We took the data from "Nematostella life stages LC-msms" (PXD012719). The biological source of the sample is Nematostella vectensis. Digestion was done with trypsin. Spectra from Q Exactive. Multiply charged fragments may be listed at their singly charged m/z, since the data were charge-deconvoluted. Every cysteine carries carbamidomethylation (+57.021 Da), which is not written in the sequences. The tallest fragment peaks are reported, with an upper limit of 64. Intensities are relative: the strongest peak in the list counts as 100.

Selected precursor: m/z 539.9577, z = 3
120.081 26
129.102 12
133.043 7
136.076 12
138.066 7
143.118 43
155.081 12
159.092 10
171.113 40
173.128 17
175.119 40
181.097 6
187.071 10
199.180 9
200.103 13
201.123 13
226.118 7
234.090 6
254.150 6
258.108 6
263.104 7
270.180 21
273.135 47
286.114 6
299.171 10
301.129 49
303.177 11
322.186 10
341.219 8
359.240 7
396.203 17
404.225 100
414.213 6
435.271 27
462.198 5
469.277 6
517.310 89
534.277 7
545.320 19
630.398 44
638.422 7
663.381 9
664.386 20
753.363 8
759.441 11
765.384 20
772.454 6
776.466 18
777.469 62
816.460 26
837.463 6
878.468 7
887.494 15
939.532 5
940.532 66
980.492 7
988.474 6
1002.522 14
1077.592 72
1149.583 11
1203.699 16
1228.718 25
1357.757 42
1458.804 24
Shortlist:
1. AVVAQFDAGELITQR (99%)
Mods: none
Molecular formula: C71H116N20O23
Calculated monoisotopic mass: 1616.8522 Da
Intensity explained: 41%
Measured neutral mass: 1616.851 Da
Order not shown by the fragments: A1-V2
Fragment annotation:
175.119  y_1 +R
303.177  y_2 +Q
404.225  y_3 +T
517.310  y_4 +I
630.398  y_5 +L
759.441  y_6 +E
816.460  y_7 +G
887.494  y_8 +A
1002.522  y_9 +D
1149.583  y_10 +F
171.113  b_2 +AV
270.180  b_3 +V
341.219  b_4 +A
469.277  b_5 +Q
988.474  b_10
143.118  a_2
534.277  parent-NH3^3
258.108  int AGE
299.171  int VAQ
462.198  int AQFD
120.081  imm(F)